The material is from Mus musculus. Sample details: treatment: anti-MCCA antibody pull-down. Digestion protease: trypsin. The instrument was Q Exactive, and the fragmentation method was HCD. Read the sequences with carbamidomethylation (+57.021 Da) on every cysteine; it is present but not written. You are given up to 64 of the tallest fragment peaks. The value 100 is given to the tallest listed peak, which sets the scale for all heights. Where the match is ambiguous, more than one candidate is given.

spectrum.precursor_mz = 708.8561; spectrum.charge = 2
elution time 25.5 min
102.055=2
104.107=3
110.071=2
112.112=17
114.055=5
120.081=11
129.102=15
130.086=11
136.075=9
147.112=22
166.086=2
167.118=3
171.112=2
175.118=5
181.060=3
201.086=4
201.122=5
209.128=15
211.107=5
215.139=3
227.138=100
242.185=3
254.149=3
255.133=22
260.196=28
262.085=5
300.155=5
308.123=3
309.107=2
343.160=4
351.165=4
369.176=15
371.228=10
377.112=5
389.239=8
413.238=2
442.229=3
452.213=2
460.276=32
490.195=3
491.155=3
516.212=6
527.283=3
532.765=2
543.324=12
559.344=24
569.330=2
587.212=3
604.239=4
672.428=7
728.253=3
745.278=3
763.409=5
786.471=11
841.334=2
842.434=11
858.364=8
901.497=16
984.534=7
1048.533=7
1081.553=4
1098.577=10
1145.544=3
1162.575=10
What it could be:
1. (+26.02)-VENM(+15.99)ENVLGELK [low]
2. (+26.02)-VEM(+15.99)NENVLGELK [very low]
The order of two neighbouring residues is in doubt.
Observed mass: 1415.698 Da
Annotated peaks (top candidate):
Imm-E 102.055
y1-H2O 129.102
y1-NH3 130.086
y1 147.112
internal-LG 171.112
a2 227.138
y2-H2O 242.185
b2 255.133
y2 260.196
internal-NM(+15.99) 262.085
internal-LGE 300.155
internal-ENV 343.160
b3-H2O 351.165
b3 369.176
y3-H2O 371.228
y3 389.239
internal-LGEL 413.238
b4-CH4SO 452.213
internal-M(+15.99)ENV 490.195
b4 516.212
y5 559.344
b7-NH3 841.334
b7 858.364
y8 901.497
y9-CH4SO 984.534
y9 1048.533
y10-CH4SO 1098.577
y10-NH3 1145.544
y10 1162.575